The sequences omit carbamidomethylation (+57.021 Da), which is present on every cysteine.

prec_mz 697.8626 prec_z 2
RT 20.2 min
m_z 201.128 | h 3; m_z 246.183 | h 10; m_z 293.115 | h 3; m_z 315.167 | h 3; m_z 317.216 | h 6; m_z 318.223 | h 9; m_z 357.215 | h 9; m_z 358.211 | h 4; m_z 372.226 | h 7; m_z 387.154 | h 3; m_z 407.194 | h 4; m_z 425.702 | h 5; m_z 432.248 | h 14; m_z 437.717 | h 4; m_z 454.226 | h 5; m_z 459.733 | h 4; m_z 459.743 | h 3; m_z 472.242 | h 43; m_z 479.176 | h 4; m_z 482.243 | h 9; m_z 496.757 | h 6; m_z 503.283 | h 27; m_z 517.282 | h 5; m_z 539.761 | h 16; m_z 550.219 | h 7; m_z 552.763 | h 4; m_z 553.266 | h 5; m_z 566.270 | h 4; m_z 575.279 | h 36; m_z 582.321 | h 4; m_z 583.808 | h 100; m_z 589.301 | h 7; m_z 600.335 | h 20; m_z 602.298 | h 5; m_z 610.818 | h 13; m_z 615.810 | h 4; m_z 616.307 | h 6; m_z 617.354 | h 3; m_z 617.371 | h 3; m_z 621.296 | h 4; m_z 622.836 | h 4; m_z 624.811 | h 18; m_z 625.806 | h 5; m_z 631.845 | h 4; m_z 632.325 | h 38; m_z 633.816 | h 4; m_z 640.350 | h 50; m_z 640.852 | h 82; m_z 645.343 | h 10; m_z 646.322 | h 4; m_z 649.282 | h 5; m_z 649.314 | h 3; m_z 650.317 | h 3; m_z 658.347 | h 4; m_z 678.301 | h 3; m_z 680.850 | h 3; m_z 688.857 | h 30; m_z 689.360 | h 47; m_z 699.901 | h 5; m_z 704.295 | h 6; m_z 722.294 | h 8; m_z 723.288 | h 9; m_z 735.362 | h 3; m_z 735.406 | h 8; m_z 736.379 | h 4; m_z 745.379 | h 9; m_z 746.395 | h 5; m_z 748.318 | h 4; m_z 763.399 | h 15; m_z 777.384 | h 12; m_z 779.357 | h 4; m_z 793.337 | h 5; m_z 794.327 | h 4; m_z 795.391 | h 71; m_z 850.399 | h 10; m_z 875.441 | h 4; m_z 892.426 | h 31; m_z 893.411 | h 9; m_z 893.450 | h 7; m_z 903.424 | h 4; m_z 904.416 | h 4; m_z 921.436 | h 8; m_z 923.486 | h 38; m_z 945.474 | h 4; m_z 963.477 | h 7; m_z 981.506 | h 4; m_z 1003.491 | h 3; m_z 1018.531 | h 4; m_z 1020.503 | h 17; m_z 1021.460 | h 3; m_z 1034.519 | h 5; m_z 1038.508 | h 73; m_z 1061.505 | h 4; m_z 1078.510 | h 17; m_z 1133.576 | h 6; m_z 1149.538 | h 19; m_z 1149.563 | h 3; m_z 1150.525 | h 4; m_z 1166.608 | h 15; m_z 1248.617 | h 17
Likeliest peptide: DLKDKYEADAVK
Probability: 0.99
Modified residues: none; Elemental formula: C61H99N15O22; Calculated monoisotopic mass: 1393.7089 Da; Cleavages seen: 11 of 11; Observed mass: 1393.711 Da; Order not shown by the fragments: none
Fragment assignments: 583.808 y(10)(2+), 1038.508 y(9), 795.391 y(7), 640.350 y(11)(2+), 689.360 p-17(2+), 472.242 b(4), 923.486 y(8), 632.325 y(6), 575.279 b(10)(2+), 688.857 p-18(2+), 503.283 y(5), 600.335 b(5), 1149.538 b(10), 624.811 b(11)(2+), 1248.617 b(11), 1078.510 b(9), 1020.503 y(9)-18, 539.761 b(9)(2+), 1166.608 y(10), 763.399 b(6), 432.248 y(4), 777.384 y(7)-18, 246.183 y(2), 357.215 b(3), 482.243 b(8)(2+), 745.379 b(6)-18, 735.406 a(6), 372.226 internal-KDK, 963.477 b(8), 317.216 y(3), 616.307 b(11)-17(2+), 454.226 b(4)-18, 631.845 y(11)-17(2+), 945.474 b(8)-18, 437.717 b(7)-18(2+), 566.270 b(10)-18(2+), 615.810 b(11)-18(2+), 479.176 internal-YEAD, 582.321 b(5)-18, 407.194 internal-DKY, 293.115 internal-YE, 1149.563 y(10)-17, 387.154 internal-EADA

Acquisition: Sample origin: Adineta vaga. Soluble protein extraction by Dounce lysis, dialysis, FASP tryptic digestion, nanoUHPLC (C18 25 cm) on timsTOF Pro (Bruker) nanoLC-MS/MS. The sample: material: whole animal soluble protein extract. Digestion enzyme: trypsin. The instrument was timsTOF Pro.